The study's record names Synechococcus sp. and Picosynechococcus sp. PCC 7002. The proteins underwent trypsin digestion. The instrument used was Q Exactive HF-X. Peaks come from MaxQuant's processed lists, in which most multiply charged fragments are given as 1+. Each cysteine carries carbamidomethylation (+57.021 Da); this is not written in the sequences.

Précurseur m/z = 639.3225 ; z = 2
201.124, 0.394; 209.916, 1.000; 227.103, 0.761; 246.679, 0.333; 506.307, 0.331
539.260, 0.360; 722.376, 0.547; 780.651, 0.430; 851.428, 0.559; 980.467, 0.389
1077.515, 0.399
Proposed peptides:
1) LSPEETDALFR (secure, 99%)
Modifications: none
Formula: C56H88N14O20
Theoretical neutral mass: 1276.6299 Da
Error: +0.4 ppm
Matched intensity: 68%
Observed mass: 1276.630 Da
What each peak is: b2 201.124 | PE internal 227.103 | y4 506.307 | y9^2 539.260 | y6 722.376 | y7 851.428 | y8 980.467 | y9 1077.515